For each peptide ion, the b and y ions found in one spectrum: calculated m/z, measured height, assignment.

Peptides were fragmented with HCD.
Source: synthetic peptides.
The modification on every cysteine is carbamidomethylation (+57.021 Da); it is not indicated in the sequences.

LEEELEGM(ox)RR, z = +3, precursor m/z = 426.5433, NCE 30
175.119 28 = y1; 243.134 25 = b2; 268.142 12 = y4²⁺; 372.177 2 = b3; 389.205 15 = y6²⁺; 453.727 22 = y7²⁺; 518.248 100 = y8²⁺; 582.769 90 = y9²⁺

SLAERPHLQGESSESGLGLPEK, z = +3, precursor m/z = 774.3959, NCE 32
147.113 14 = y1; 201.123 20 = b2; 272.160 5 = b3; 276.155 9 = y2; 373.208 100 = y3; 396.212 20 = b7²⁺; 401.203 2 = b4; 452.754 10 = b8²⁺; 486.292 5 = y4; 516.783 20 = b9²⁺;
543.314 12 = y5; 545.294 9 = b10²⁺; 557.304 17 = b5; 609.815 16 = b11²⁺; 653.331 8 = b12²⁺; 656.398 3 = y6; 696.847 3 = b13²⁺; 713.419 6 = y7; 761.368 9 = b14²⁺; 791.416 40 = b7;
800.451 11 = y8; 804.884 5 = b15²⁺; 833.395 20 = b16²⁺; 834.415 6 = y16²⁺; 882.942 3 = y17²⁺; 889.937 9 = b17²⁺; 904.500 22 = b8; 918.448 24 = b18²⁺; 929.494 5 = y9; 960.992 3 = y18²⁺;
974.990 3 = b19²⁺; 1016.526 9 = y10; 1025.514 3 = y19²⁺; 1032.558 10 = b9; 1061.032 23 = y20²⁺; 1103.558 14 = y11; 1218.623 5 = b11; 1232.600 3 = y12; 1289.622 18 = y13; 1392.687 2 = b13;
1417.681 3 = y14; 1530.765 2 = y15

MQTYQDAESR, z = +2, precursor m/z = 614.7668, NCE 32
175.119 5 = y1; 260.106 46 = b2; 262.151 23 = y2; 353.162 1 = y6²⁺; 361.154 14 = b3; 391.194 4 = y3; 434.693 1 = y7²⁺; 462.231 27 = y4; 485.217 1 = y8²⁺; 524.217 1 = b4;
549.247 1 = y9²⁺; 577.258 26 = y5; 705.316 34 = y6; 868.380 42 = y7; 969.427 100 = y8; 1097.486 6 = y9

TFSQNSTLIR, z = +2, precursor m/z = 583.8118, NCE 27
175.119 8 = y1; 249.123 32 = b2; 288.203 5 = y2; 336.155 5 = b3; 401.287 4 = y3; 416.238 3 = y7²⁺; 459.754 11 = y8²⁺; 464.214 1 = b4; 502.335 7 = y4; 533.288 5 = y9²⁺;
578.257 2 = b5; 589.367 15 = y5; 665.289 1 = b6; 703.410 33 = y6; 831.468 16 = y7; 879.421 1 = b8; 918.500 100 = y8; 992.505 1 = b9; 1065.569 1 = y9

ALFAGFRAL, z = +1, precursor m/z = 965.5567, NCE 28
332.197 40 = b3; 359.240 15 = y3; 403.234 20 = b4; 460.255 25 = b5; 563.330 17 = y5; 607.324 22 = b6; 763.425 100 = b7; 781.436 18 = y7; 834.462 34 = b8

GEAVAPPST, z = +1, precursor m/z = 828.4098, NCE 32
120.066 1 = y1; 187.071 2 = b2; 207.098 1 = y2; 258.108 8 = b3; 304.150 14 = y3; 357.177 2 = b4; 401.203 100 = y4; 428.214 1 = b5; 472.240 4 = y5; 525.267 1 = b6;
622.320 1 = b7; 709.352 1 = b8